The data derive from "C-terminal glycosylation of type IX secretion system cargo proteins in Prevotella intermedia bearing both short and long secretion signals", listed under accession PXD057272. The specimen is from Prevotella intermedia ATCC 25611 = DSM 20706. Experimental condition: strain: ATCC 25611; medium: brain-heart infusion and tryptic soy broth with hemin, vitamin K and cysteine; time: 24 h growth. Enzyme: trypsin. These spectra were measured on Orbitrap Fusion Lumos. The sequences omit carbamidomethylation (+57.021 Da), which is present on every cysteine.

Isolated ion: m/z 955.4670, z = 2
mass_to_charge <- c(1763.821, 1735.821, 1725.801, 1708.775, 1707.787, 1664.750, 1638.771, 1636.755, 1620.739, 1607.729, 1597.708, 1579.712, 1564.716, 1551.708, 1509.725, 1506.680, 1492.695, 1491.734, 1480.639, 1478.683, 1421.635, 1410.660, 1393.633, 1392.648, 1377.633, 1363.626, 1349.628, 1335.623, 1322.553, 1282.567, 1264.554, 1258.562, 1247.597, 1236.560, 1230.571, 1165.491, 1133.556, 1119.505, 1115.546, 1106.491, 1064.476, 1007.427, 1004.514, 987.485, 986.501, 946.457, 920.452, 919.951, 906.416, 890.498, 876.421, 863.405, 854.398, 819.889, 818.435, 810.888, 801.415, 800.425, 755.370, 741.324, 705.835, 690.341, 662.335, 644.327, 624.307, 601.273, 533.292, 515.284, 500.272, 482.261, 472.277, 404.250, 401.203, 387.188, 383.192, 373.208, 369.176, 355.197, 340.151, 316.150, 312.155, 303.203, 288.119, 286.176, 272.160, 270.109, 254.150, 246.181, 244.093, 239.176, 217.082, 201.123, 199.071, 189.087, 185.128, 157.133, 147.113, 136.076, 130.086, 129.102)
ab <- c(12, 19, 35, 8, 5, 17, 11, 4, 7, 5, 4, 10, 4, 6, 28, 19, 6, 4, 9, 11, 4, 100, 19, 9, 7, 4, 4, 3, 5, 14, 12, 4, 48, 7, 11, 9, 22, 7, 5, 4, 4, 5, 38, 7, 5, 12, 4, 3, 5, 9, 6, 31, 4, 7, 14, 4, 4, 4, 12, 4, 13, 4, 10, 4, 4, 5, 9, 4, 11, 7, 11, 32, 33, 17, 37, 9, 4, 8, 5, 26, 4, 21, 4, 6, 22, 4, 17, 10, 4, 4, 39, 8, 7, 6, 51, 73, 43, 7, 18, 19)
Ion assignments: 147.113 [y1], 246.181 [y2], 303.203 [y3], 404.250 [y4], 533.292 [y5], 662.335 [y6], 818.435 [y7], 1004.514 [y8], 1133.556 [y9], 1247.597 [y10], 624.307 [y10^2], 1410.660 [y11], 705.835 [y11^2], 1509.725 [y12], 755.370 [y12^2], 1638.771 [y13], 819.889 [y13^2], 1725.801 [y14], 863.405 [y14^2], 919.951 [y15^2], 185.128 [b2], 272.160 [b3], 401.203 [b4], 500.272 [b5], 906.416 [b8], 1377.633 [b11], 1506.680 [b12], 1607.729 [b13], 1664.750 [b14], 1763.821 [b15], 129.102 [y1-H2O], 130.086 [y1-NH3], 286.176 [y3-NH3], 515.284 [y5-H2O], 644.327 [y6-H2O], 800.425 [y7-H2O], 801.415 [y7-NH3], 986.501 [y8-H2O], 987.485 [y8-NH3], 1115.546 [y9-H2O], 1392.648 [y11-H2O], 1393.633 [y11-NH3], 1491.734 [y12-H2O], 1492.695 [y12-NH3], 810.888 [y13-H2O^2], 1707.787 [y14-H2O], 1708.775 [y14-NH3], 854.398 [y14-H2O^2], 254.150 [b3-H2O], 383.192 [b4-H2O], 482.261 [b5-H2O], 157.133 [a2], 373.208 [a4], 472.277 [a5], 1478.683 [a12], 1636.755 [a14], 1735.821 [a15], 946.457 [precursor-H2O^2], 189.087 [int(SE-CO)], 199.071 [int(SE-H2O)], 201.123 [int(IS)], 217.082 [int(SE)], 244.093 [int(NE)], 270.109 [int(ETG-H2O)], 288.119 [int(ETG)], 316.150 [int(SEV)], 387.188 [int(ETGV)], 601.273 [int(EWRE)], 136.076 [Y immonium], 920.452 [y15^2 M+1]
Best hit: AISEVYNEWREETGVK
Posterior probability: 99%
Close rivals: none in contention
Modifications: none
Calculated monoisotopic mass: 1908.9218 Da
Error: -1.2 ppm
Intensity explained: 86%
Stretches of unproven order: none